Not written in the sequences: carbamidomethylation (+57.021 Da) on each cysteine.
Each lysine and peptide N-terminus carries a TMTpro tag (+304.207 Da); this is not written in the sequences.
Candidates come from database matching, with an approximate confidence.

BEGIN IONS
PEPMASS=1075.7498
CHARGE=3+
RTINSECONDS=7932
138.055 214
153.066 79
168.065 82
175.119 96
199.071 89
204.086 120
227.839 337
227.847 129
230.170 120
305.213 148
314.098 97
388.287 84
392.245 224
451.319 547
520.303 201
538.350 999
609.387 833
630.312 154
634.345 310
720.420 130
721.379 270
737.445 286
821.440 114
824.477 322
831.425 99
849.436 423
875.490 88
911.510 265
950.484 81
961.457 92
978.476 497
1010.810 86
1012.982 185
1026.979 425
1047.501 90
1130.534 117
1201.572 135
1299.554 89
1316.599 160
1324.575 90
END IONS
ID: SQNSQES(ph)T(ph)ADES(ph)EDDM(ox)SSQASK, probability 0.90
Formula: C104[13C]14H194N29[15N]4O63P3S
Calculated mass: 3224.2276 Da
Cleavages seen: 12 of 21
From protein: Fanconi anemia group D2 protein (FANCD2, Q9BXW9)
Residues: 1401-1422
Measured neutral mass: 3224.228 Da
Identified fragments: 305.21 [whole tag], 392.25 [b1], 451.32 [y1], 520.30 [b2], 538.35 [y2], 609.39 [y3], 634.35 [b3], 720.42 [y4-NH3], 721.38 [b4], 737.45 [y4], 821.44 [a5], 824.48 [y5], 831.43 [b5-H2O], 849.44 [b5], 911.51 [y6], 950.48 [a6], 961.46 [b6-NH3], 978.48 [b6], 1047.50 [b7-H3PO4], 1299.55 [b9-H3PO4]

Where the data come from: The sample comes from Homo sapiens. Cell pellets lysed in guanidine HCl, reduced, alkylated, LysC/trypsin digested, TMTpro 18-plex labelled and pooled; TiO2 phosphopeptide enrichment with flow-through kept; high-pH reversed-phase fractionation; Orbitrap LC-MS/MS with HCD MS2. Recorded for this sample: method: TMTpro 18-plex, Orbitrap HCD MS2. The sample was digested using trypsin. The fragmentation method was HCD.